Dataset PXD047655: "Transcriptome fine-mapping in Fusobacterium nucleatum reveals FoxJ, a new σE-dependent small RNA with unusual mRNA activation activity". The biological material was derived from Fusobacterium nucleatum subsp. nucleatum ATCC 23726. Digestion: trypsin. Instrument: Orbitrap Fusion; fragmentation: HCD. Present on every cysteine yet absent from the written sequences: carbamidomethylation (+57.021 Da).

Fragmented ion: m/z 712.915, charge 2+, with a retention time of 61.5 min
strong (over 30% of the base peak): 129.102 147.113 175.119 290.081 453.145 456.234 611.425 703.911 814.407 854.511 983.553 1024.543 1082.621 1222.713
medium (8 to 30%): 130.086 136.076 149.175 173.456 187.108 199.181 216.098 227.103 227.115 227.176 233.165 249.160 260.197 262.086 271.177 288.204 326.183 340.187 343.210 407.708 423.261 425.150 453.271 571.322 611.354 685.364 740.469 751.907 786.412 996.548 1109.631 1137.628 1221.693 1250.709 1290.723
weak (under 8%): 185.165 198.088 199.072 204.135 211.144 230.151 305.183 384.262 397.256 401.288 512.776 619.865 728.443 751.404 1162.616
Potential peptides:
#1 VSRVENEPIIIR - 99%
Chemical formula: C62H109N19O19
Intensity explained: 61%
Bonds covered: 10 of 11
Protein's organism: Fusobacterium nucleatum
Measured neutral mass: 1423.815 Da
Order not fixed by the main ion series: V1-S2
Fragment ions:
175.119	y1
187.108	b2
199.181	int(II-CO)
211.144	int(PI)
227.103	int(EP)
227.176	int(II)
271.177	y2-NH3
288.204	y2
326.183	b3-NH3
340.187	int(EPI)
343.210	b3
384.262	y3-NH3
401.288	y3
407.708	b7++
453.271	int(EPII)
456.234	b8++
512.776	b9++
571.322	b5
611.354	y10-NH3++
611.425	y5
619.865	y10++
685.364	b6
703.911	precursor-H2O++
740.469	y6
786.412	a7
814.407	b7
854.511	y7
983.553	y8
996.548	a9
1024.543	b9
1082.621	y9
1109.631	a10
1137.628	b10
1221.693	y10-NH3
1222.713	a11
1250.709	b11